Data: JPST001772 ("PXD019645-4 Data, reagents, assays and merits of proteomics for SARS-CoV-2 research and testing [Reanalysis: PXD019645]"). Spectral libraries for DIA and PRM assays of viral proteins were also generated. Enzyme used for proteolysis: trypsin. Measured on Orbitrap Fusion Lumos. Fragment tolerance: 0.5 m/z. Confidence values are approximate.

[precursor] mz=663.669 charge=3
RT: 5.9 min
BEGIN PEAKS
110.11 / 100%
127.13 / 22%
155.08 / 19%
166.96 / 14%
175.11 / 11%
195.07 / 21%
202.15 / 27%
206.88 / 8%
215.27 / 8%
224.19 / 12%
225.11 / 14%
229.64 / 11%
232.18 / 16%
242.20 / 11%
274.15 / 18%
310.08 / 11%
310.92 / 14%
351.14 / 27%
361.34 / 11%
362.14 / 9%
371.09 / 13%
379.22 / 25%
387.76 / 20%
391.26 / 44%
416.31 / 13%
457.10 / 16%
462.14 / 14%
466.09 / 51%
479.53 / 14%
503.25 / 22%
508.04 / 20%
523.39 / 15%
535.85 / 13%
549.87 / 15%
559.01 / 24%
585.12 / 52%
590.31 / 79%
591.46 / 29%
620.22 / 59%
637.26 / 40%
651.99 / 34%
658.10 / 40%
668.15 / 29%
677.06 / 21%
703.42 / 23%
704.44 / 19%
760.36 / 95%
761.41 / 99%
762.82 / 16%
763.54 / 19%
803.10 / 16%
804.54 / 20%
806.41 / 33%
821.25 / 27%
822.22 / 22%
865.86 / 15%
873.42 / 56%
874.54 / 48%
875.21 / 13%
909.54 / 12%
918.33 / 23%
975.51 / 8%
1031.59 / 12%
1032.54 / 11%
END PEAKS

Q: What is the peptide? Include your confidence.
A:
1. GPSHSGNPSHGTLGLSGTLGR	99%

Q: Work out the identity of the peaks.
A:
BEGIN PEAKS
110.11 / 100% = imm H
127.13 / 22% = a2
155.08 / 19% = b2
166.96 / 14% = n/a
175.11 / 11% = y1
195.07 / 21% = n/a
202.15 / 27% = n/a
206.88 / 8% = n/a
215.27 / 8% = n/a
224.19 / 12% = n/a
225.11 / 14% = n/a
229.64 / 11% = n/a
232.18 / 16% = y2
242.20 / 11% = b3
274.15 / 18% = n/a
310.08 / 11% = n/a
310.92 / 14% = n/a
351.14 / 27% = n/a
361.34 / 11% = n/a
362.14 / 9% = n/a
371.09 / 13% = n/a
379.22 / 25% = b4
387.76 / 20% = n/a
391.26 / 44% = n/a
416.31 / 13% = n/a
457.10 / 16% = n/a
462.14 / 14% = n/a
466.09 / 51% = b5
479.53 / 14% = n/a
503.25 / 22% = y5
508.04 / 20% = n/a
523.39 / 15% = b6
535.85 / 13% = n/a
549.87 / 15% = b12-H2O²⁺
559.01 / 24% = b12²⁺
585.12 / 52% = y12²⁺
590.31 / 79% = y6
591.46 / 29% = y6+i
620.22 / 59% = b7-NH3
637.26 / 40% = b7
651.99 / 34% = n/a
658.10 / 40% = n/a
668.15 / 29% = n/a
677.06 / 21% = y14²⁺
703.42 / 23% = y7
704.44 / 19% = n/a
760.36 / 95% = y8
761.41 / 99% = n/a
762.82 / 16% = y16²⁺
763.54 / 19% = b17-H2O²⁺
803.10 / 16% = n/a
804.54 / 20% = n/a
806.41 / 33% = y17²⁺
821.25 / 27% = b9
822.22 / 22% = n/a
865.86 / 15% = n/a
873.42 / 56% = y9
874.54 / 48% = n/a
875.21 / 13% = n/a
909.54 / 12% = n/a
918.33 / 23% = y19²⁺
975.51 / 8% = n/a
1031.59 / 12% = y11
1032.54 / 11% = n/a
END PEAKS